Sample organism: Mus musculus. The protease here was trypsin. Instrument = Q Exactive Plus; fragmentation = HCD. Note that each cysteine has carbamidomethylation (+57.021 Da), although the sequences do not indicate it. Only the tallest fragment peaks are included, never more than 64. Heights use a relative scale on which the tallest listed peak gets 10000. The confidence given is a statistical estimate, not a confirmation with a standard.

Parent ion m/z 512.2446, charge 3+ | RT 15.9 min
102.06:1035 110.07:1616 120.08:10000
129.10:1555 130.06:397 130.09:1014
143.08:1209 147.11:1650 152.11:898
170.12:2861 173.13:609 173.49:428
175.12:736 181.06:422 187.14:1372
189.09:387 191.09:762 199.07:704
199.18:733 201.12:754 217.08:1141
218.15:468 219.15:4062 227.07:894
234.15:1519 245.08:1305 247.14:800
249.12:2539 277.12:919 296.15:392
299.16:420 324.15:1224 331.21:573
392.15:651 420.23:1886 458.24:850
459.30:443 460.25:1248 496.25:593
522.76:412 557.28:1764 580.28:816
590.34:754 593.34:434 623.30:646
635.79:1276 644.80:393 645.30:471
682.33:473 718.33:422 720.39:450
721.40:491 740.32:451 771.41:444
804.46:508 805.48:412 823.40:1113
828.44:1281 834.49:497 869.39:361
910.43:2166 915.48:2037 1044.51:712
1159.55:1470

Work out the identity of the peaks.
imm. E at 102.06, imm. H at 110.07, imm. F at 120.08, y_1-H2O at 129.10, y_1-NH3 at 130.09, y_1 at 147.11, ES-CO internal at 189.09, ES-H2O internal at 199.07, ES internal at 217.08, a_2 at 219.15, ED-H2O internal at 227.07, y_2 at 234.15, ED internal at 245.08, b_2 at 247.14, FE-CO internal at 249.12, FE internal at 277.12, HW-CO internal at 296.15, HW internal at 324.15, FED internal at 392.15, y_3 at 420.23, y_7++ at 458.24, SGK[hydroxyisobutyryl]H internal at 496.25, y_8++ at 522.76, y_4 at 557.28, y_9++ at 580.28, y_10-H2O++ at 635.79, y_10++ at 644.80, y_10++ 13C at 645.30, y_11++ at 718.33, y_5 at 771.41, y_6 at 828.44, y_7 at 915.48, y_8 at 1044.51, y_9 at 1159.55

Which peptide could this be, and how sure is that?
VFEDESGK[hydroxyisobutyryl]HWSK (90%)